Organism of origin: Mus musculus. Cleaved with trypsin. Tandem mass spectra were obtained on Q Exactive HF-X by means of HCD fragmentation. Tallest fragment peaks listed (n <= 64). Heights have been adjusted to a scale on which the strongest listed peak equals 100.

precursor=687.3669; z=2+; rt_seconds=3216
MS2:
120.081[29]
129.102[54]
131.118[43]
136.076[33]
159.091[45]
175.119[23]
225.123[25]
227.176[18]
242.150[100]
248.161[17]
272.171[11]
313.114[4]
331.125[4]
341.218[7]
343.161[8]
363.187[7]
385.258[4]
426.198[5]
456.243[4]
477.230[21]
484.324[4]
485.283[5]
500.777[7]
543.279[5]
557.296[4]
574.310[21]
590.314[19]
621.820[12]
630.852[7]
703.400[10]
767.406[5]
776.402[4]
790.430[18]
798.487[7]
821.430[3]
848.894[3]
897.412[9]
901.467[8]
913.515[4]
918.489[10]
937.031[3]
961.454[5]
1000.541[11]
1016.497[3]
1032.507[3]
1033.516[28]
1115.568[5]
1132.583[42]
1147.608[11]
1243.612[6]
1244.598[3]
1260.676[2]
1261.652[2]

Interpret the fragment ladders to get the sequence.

Precursor neutral mass is 1372.719 Da (m/z 687.3669, charge state 2+).

From the C-terminus, the y series, with water plus one proton (19.018) as its origin:
y2 248.161: +229.143 = tentatively K + T, order unknown
y3 363.187: +115.026 = D
y4 477.230: +114.043 = N
y5 590.314: +113.084 = L/I
y6 703.400: +113.086 = L/I
y7 790.430: +87.030 = S
y8 918.489: +128.059 = Q
y9 1033.516: +115.027 = D
y10 1132.583: +99.067 = V
Last y ion to whole peptide (MH+): 241.14 = tentatively L/I + Q, order unknown

b ladder as read from the N-terminus, with a proton (1.007) as the base:
b2 242.150: +241.143 = tentatively L/I + Q, order unknown
b3 341.218: +99.068 = V
b4 456.243: +115.025 = D

These singly charged ions give only part of the sequence: [241.143 Da]VDQSLLND[229.143 Da]. Leu and Ile weigh the same, so both are written L.

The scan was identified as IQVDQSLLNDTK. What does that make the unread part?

The gap of 241.143 is IQ, calculated 241.143.
The gap of 229.143 is TK, calculated 229.143.
Total: 1372.720 Da calculated, 1372.719 Da from the precursor.

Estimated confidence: confident, 99%
Fragment ions: 129.102 -> y1-18 | 225.123 -> b2-17 | 242.150 -> b2 | 248.161 -> y2 | 313.114 -> DQS-18 internal | 331.125 -> DQS internal | 341.218 -> b3 | 343.161 -> QVD internal | 363.187 -> y3 | 456.243 -> b4 | 477.230 -> y4 | 590.314 -> y5 | 621.820 -> y11-18^2 | 703.400 -> y6 | 790.430 -> y7 | 901.467 -> y8-17 | 918.489 -> y8 | 1016.497 -> y9-17 | 1033.516 -> y9 | 1115.568 -> y10-17 | 1132.583 -> y10 | 1243.612 -> y11-17
Further peaks fit a co-eluting peptide: LLFSDGEKVIPR/2 at m/z 687.39, with 175.119 -> y1 | 227.176 -> b2 | 272.171 -> y2 | 385.258 -> y3 | 484.324 -> y4 | 798.487 -> y7 | 913.515 -> y8 | 1000.541 -> y9 | 1147.608 -> y10